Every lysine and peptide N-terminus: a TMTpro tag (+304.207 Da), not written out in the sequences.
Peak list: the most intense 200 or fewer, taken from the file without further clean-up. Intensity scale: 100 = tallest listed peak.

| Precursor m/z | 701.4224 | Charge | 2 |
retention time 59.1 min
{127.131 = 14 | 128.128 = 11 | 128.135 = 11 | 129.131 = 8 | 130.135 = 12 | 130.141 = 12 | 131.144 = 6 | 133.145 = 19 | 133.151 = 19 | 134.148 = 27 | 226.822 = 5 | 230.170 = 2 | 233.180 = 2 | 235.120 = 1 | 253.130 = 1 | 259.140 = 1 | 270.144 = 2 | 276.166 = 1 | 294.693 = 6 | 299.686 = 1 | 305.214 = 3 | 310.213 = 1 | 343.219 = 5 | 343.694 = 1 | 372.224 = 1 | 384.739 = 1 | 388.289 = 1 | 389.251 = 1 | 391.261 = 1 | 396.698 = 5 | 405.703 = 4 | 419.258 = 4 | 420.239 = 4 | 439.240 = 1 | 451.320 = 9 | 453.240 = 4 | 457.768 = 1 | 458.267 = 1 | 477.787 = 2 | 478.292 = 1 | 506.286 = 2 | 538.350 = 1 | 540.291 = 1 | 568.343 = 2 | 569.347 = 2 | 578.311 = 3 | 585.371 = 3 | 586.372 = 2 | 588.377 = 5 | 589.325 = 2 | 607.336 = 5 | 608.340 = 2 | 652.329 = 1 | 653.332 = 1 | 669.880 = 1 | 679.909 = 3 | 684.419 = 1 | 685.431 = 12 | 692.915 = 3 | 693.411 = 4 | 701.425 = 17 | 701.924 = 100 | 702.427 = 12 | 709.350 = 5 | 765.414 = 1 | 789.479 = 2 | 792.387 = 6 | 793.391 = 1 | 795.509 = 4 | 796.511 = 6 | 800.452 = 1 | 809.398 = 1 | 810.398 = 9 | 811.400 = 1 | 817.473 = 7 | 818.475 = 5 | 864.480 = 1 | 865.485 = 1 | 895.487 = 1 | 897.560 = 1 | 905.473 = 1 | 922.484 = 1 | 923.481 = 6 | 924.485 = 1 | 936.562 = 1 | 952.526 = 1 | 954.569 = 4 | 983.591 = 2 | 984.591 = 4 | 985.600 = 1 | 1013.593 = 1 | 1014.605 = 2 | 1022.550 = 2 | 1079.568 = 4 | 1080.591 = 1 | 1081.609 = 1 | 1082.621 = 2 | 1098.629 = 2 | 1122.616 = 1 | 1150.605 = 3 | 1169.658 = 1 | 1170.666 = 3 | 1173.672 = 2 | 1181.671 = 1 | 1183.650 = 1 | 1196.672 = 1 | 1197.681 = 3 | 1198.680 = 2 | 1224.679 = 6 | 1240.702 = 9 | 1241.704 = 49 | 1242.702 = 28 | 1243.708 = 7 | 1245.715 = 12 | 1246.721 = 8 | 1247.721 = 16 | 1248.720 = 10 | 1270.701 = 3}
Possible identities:
1) NSTPIPVITR, 90%
Calculated mass: 1400.8312 Da; Mass error: -0.7 ppm; Cleavages seen: 6 of 9; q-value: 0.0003; Protein match: Uncharacterized protein (B9G79_01970, A0A1Z3N4L7)
Identified fragments: 127.131 reporter ion, 128.128 reporter ion, 128.135 reporter ion, 129.131 reporter ion, 130.135 reporter ion, 130.141 reporter ion, 131.144 reporter ion, 133.145 reporter ion, 133.151 reporter ion, 134.148 reporter ion, 259.140 y2-NH3, 276.166 y2, 305.214 tag ion, 372.224 y3-NH3, 389.251 y3, 391.261 a1, 419.258 b1, 506.286 b2, 568.343 y5-NH3, 585.371 y5, 586.372 y5 isotope, 589.325 b3-H2O, 607.336 b3, 608.340 b3 isotope, 692.915 prec-NH3 2+, 693.411 prec-NH3 2+ isotope, 701.425 prec 2+, 789.479 a5, 795.509 y7, 800.452 b5-NH3, 817.473 b5, 818.475 b5 isotope, 983.591 y9, 985.600 a7, 1013.593 b7
Probably mixed in: DGTMTLVGAPATPHK [z=3] - 451.320 y1, 578.311 b3, 588.377 y2, 685.431 y3, 709.350 b4, 810.398 b5, 923.481 b6, 954.569 y6, 1022.550 b7, 1079.568 b8, 1082.621 y8, 1150.605 b9

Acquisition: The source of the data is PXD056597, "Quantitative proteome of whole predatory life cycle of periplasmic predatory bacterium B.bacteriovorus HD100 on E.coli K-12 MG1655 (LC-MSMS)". Species of origin: Bdellovibrio bacteriovorus HD100. Sample conditions: strain: HD100 and K-12 MG1655; material: cell pellet; genotype: wild type; medium: Ca/HEPES buffer. enzyme=trypsin. Run on Orbitrap Fusion Lumos.